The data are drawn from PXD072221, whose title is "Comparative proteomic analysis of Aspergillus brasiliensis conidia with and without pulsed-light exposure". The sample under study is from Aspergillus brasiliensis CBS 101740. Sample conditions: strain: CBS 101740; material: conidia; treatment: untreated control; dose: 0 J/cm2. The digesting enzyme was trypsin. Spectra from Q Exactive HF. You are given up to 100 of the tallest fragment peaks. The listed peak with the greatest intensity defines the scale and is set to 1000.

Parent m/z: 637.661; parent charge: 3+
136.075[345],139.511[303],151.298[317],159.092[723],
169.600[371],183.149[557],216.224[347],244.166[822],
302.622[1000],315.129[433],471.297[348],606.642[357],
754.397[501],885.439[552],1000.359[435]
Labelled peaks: y(2) (244.166) | y(7) (754.397) | y(8) (885.439) | b(3) (315.129) | immonium W (159.092)
Possible peptides:
1. ANEVILAWEMNGEPLPK - strong, 90%
PTMs: none; Molecular formula: C86H135N21O26S; Calculated mass: 1909.9608 Da; Intensity explained: 41%; Bond coverage: 4 of 16; Source protein: Oxidoreductase molybdopterin-binding domain-containing protein (ASPBRDRAFT_173972, A0A1L9UNY7); Location: 322-338; Precursor neutral mass: 1909.961 Da